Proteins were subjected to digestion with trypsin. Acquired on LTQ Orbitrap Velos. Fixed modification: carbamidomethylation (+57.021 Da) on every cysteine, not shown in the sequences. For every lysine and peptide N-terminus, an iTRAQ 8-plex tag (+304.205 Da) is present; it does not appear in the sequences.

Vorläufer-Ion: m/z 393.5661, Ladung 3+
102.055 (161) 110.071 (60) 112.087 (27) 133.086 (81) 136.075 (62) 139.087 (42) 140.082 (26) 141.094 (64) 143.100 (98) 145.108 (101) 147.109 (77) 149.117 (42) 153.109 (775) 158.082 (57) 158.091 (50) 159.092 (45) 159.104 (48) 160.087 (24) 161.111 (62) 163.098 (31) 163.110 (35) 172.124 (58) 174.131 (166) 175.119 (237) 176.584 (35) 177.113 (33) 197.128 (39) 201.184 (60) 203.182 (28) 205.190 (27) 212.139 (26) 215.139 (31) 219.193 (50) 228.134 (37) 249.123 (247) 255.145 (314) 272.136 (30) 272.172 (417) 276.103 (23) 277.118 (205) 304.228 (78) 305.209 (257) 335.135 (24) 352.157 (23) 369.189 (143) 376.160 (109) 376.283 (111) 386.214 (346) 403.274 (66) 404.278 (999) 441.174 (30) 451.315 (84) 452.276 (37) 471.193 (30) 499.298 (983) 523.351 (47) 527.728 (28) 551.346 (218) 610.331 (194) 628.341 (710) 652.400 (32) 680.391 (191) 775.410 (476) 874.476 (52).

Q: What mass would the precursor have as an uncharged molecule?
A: (m/z − 1.00728) × 3 = 1177.676 Da.

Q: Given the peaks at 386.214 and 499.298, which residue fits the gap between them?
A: The observed gap, 113.084, agrees with the residue mass of leucine or isoleucine (L/I), 113.084.

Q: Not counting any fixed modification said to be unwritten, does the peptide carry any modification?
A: No, none to report.

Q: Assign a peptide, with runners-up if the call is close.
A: {"VFELNPR": "99%"}

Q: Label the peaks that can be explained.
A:
102.055 E immonium
112.087 R-NH3 immonium
158.091 y1-NH3+
175.119 y1+
228.134 int(LN)
249.123 int(FE-CO)
255.145 y2-NH3+
272.172 y2+
277.118 int(FE)
369.189 y3-NH3+
376.283 a1+
386.214 y3+
404.278 b1+
499.298 y4+
523.351 a2+
551.346 b2+
610.331 y5-H2O+
628.341 y5+
652.400 a3+
680.391 b3+
775.410 y6+

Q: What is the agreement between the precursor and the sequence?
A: Expected m/z 393.5660; deviation +0.2 ppm.